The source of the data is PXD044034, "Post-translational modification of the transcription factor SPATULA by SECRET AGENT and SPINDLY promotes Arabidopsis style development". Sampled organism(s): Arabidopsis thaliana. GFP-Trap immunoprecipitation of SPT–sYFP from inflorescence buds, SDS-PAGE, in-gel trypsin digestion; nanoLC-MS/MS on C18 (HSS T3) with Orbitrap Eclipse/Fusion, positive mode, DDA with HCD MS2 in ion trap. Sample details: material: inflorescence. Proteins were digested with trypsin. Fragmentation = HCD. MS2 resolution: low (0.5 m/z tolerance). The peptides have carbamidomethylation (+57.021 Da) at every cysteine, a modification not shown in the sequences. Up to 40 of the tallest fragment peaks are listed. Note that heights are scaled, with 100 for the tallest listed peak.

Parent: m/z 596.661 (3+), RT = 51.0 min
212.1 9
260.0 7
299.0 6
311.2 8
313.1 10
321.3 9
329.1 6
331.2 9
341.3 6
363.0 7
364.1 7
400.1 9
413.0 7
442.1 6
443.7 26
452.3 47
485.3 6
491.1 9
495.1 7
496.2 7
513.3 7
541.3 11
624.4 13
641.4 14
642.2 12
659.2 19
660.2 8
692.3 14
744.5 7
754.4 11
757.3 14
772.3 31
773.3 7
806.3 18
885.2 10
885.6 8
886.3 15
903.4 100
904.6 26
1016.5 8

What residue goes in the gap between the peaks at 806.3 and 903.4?
The step is 97.1; proline (P) has residue mass 97.1 and matches it.

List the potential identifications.
MKALQSLIPNSNKTDK, secure, 99%

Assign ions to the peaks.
{"y8": 903.4, "y8 2+": 452.3, "b7": 772.3, "y8 isotope": 904.6, "b6": 659.2, "y7": 806.3, "y8-NH3": 886.3, "y6": 692.3, "b6-H2O": 641.4, "b7-H2O": 754.4, "b3-H2O": 313.1, "y4": 491.1, "b3": 331.2, "b8": 885.6, "y9": 1016.5, "b6 isotope": 660.2, "b2": 260.0, "a7": 744.5, "b7 isotope": 773.3, "y3": 363.0}

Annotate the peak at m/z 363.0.
That's y3 at m/z 363.0, in other words the last 3 residues (TDK), charge 1+.

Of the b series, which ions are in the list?
b2, b3, b6, b7 and b8.

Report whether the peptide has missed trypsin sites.
Missed cleavages: 2; C-terminal to K2 and K13.

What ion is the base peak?
The m/z 903.4 peak is y8, meaning the last 8 residues (PNSNKTDK), charge 1+.